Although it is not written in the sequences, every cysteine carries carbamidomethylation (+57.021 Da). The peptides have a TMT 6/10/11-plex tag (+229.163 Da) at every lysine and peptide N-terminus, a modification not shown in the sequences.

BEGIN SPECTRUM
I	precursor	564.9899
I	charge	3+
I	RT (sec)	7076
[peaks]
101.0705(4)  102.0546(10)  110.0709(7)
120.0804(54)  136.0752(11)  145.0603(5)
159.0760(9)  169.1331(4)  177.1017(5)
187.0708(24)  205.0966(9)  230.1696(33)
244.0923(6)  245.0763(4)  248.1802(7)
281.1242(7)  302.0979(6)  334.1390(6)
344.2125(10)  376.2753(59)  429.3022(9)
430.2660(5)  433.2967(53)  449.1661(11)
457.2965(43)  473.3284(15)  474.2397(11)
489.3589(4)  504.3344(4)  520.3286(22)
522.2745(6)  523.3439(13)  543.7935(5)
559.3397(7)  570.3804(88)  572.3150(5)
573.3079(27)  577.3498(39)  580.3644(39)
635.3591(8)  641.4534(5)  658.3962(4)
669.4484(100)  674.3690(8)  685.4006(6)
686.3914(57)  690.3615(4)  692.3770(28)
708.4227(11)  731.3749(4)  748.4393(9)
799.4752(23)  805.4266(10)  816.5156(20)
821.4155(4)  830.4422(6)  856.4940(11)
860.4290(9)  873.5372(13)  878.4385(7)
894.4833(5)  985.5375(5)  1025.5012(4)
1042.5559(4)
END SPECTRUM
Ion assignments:
376.2753  y1
523.3439  y2
580.3644  y3
708.4227  y5
894.4833  y7
474.2397  b2
573.3079  b3
686.3914  b4
799.4752  b5
856.4940  b6
985.5375  b7
1042.5559  b8
658.3962  a4
244.0923  internal GEG
102.0546  Imm-E
120.0804  Imm-F
230.1696  tag ion
Best candidate: EN[+0.9840]VLIGEGAGFK (0.98)
Chemical formula: C71[13C]8H127N15[15N]2O23 | Theoretical neutral mass: 1691.9500 Da | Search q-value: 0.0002 | From protein: Medium-chain specific acyl-CoA dehydrogenase, mitochondrial (ALDH1A3, A0ABI7Y1A1) | Residues: 320-331 | Taxon: Felis catus | Observed mass: 1691.948 Da | Residues the ladder does not order: E1-N2

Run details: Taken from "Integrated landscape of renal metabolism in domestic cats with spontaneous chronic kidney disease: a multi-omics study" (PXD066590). Species of origin: Felis catus. Sample details: material: kidney cortex. The proteins were cleaved with trypsin. The experiment used Orbitrap Fusion Lumos as its mass spectrometer.